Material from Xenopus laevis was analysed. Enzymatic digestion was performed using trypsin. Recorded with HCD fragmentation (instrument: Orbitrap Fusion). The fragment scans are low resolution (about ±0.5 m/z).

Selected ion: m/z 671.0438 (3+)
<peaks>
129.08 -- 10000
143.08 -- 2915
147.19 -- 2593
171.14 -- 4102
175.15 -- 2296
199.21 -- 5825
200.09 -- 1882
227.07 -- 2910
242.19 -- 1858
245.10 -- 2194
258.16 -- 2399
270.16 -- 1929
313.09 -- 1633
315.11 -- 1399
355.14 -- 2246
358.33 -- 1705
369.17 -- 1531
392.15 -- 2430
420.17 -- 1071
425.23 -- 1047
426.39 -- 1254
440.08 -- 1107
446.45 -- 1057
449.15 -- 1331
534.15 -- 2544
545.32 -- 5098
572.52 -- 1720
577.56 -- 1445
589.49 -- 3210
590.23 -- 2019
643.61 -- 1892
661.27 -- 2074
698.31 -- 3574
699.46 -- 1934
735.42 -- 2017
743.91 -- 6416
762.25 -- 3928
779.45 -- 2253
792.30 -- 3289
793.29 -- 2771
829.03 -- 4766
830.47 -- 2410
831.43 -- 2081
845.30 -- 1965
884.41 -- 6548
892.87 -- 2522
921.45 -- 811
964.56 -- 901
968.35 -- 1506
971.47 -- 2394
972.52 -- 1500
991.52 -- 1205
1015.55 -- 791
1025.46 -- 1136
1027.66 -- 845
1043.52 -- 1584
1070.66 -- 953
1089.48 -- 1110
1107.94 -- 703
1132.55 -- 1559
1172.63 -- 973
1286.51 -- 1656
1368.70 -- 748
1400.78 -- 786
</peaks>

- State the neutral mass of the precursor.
  Multiplying (m/z − 1.00728) by 3 gives a neutral mass of 2010.110 Da.

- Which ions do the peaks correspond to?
  129.08 y1-H2O; 147.19 y1; 199.21 a2; 227.07 b2; 258.16 y2-H2O; 355.14 b3; 426.39 b4; 589.49 y5; 743.91 y13++; 829.03 y15++; 830.47 y7; 892.87 y16++; 968.35 b9; 1043.52 y9; 1172.63 y10; 1286.51 y11

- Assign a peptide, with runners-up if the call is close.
  IIQAVSLNENVQLNKAEK
Assignment confidence: 99%